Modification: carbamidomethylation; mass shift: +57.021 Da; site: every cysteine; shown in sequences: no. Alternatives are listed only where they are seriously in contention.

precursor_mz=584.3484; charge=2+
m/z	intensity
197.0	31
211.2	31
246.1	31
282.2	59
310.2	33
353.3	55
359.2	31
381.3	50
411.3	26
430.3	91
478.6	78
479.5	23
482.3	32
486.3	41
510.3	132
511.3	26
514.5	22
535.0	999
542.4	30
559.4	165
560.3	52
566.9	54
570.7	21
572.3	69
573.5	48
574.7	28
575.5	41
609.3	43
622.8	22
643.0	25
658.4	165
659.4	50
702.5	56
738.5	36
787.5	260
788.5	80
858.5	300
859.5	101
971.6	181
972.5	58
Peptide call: VPLAEVEALAR (confidence 99%)
Stretches of unproven order: A10-R11
Peak identities:
197.0	31	b2
211.2	31	n/a
246.1	31	y2
282.2	59	a3
310.2	33	b3
353.3	55	a4
359.2	31	y3
381.3	50	b4
411.3	26	n/a
430.3	91	y4
478.6	78	n/a
479.5	23	n/a
482.3	32	n/a
486.3	41	y9^2+
510.3	132	b5
511.3	26	b5 iso1
514.5	22	n/a
535.0	999	y10^2+
542.4	30	y5-NH3
559.4	165	y5
560.3	52	y5 iso1
566.9	54	n/a
570.7	21	n/a
572.3	69	n/a
573.5	48	n/a
574.7	28	n/a
575.5	41	prec-H2O^2+
609.3	43	b6
622.8	22	n/a
643.0	25	n/a
658.4	165	y6
659.4	50	y6 iso1
702.5	56	n/a
738.5	36	b7
787.5	260	y7
788.5	80	y7 iso1
858.5	300	y8
859.5	101	y8 iso1
971.6	181	y9
972.5	58	y9 iso1

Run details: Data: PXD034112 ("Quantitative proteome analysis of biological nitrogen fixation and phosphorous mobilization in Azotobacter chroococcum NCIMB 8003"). Label-free quantitative proteomics of the free-living diazotroph Azotobacter chroococcum grown under nitrogen-fixing (diazotrophic) and/or phosphorus-mobilizing conditions. Cells were sampled at matched growth and consumption rates to compare proteome changes between conditions. The dataset was later reanalysed to test how statistical methods affect functional enrichment. Recorded for this sample: organism: Azotobacter chroococcum; strain: NCIMB 8003; material: cells. Enzyme: trypsin. Instrument = Orbitrap Fusion; fragmentation = CID. Fragments were measured at unit resolution, so match them within 0.5 m/z.